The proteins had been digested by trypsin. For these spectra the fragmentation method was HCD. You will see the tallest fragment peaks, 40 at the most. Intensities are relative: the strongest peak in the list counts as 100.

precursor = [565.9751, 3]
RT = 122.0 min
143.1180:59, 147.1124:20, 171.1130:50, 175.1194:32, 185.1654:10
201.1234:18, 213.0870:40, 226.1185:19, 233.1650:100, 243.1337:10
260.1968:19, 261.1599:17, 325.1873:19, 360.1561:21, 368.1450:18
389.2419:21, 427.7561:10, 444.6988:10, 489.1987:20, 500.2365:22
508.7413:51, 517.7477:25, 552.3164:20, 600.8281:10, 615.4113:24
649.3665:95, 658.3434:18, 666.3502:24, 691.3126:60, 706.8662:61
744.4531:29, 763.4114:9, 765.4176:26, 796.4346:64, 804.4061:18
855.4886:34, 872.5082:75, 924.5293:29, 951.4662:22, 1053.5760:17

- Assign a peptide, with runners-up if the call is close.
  {"AVLPDFEKFPYTIR": "firm"}

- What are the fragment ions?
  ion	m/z
y1 +R	175.1194
y4 +YTI	552.3164
y5 +P	649.3665
y5++	325.1873
y6 +F	796.4346
y7 +K	924.5293
y8 +E	1053.5760
y9++ +F	600.8281
y10++ +D	658.3434
y11++ +P	706.8662
y12++ +L	763.4114
b2 +AV	171.1130
a2	143.1180
PDF internal	360.1561
PDFE internal	489.1987
Likely interfering peptide: FIQELIELK/2 at m/z 566.84, with y1 147.1124, y2 260.1968, b2 261.1599, y3 389.2419, y5 615.4113, y6 744.4531, y7 872.5082